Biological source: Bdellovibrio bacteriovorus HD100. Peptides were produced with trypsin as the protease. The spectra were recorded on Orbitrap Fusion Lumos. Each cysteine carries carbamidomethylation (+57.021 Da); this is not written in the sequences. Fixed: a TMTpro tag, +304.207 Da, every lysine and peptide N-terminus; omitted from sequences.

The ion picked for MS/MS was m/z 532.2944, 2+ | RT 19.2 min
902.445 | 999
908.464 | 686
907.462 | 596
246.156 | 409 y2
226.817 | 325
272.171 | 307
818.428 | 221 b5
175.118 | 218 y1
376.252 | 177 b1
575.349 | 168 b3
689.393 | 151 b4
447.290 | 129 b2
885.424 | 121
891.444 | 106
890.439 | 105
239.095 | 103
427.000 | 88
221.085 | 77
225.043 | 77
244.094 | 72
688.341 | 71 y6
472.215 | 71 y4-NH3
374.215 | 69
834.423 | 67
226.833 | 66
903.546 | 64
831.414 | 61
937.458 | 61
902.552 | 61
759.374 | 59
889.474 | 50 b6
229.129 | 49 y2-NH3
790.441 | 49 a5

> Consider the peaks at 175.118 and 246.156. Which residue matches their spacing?
The gap comes to 71.038. The residue that fits is alanine (A), residue mass 71.037.

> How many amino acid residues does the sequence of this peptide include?
Residues: 7.

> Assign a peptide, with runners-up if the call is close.
  AAQNEAR	99%